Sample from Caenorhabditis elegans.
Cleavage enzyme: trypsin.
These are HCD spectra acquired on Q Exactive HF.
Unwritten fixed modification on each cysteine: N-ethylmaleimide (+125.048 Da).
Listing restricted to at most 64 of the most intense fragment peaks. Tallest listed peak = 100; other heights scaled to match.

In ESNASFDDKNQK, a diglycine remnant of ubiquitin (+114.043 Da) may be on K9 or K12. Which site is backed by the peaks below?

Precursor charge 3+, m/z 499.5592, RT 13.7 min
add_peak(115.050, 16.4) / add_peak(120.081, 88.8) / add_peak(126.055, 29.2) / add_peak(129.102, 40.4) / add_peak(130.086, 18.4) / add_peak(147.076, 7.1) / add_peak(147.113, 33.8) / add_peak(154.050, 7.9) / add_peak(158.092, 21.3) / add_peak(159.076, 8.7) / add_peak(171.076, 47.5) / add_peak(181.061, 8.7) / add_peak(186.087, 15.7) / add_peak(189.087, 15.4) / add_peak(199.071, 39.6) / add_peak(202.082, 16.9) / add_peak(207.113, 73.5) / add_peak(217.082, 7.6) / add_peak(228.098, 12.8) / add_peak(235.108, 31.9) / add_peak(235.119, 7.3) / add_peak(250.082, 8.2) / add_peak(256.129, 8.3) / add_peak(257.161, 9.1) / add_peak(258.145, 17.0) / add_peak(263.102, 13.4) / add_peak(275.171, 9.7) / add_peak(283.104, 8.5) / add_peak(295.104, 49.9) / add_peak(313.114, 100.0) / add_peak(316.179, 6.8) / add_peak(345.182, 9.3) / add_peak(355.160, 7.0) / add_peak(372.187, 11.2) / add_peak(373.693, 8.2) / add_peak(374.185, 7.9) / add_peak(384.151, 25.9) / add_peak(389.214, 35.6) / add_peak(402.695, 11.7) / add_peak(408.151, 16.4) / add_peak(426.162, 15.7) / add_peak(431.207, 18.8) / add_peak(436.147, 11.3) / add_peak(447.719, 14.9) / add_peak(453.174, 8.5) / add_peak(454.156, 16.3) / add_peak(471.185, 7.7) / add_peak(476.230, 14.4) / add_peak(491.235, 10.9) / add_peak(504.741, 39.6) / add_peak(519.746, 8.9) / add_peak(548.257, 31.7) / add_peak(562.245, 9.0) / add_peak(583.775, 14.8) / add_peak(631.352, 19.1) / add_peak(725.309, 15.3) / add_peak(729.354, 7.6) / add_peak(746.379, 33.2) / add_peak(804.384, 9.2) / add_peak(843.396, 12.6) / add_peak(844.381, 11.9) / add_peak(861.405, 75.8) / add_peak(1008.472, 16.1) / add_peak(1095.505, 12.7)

Supporting ion data: y1 at 147.113 and y2 at 275.171. Fit: K9, not K12. The peptide is ESNASFDDK[GG]NQK, with the modification on K9.

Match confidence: 99%
Fragment ions: Imm-F at 120.081 | y1-H2O at 129.102 | y1-NH3 at 130.086 | y1 at 147.113 | NA-CO internal at 158.092 | AS internal at 159.076 | NA internal at 186.087 | a2 at 189.087 | b2-H2O at 199.071 | SN internal at 202.082 | SF-CO internal at 207.113 | b2 at 217.082 | SF internal at 235.108 | y2-H2O at 257.161 | y2-NH3 at 258.145 | FD internal at 263.102 | y2 at 275.171 | b3-H2O at 313.114 | y4++ at 316.179 | y3-NH3 at 372.187 | y5++ at 373.693 | b4-H2O at 384.151 | y3 at 389.214 | y6++ at 431.207 | b5-H2O at 471.185 | y7++ at 504.741 | y8++ at 548.257 | y9++ at 583.775 | y4 at 631.352 | y5-NH3 at 729.354 | y5 at 746.379 | y6-H2O at 843.396 | y6-NH3 at 844.381 | y6 at 861.405 | y7 at 1008.472 | y8 at 1095.505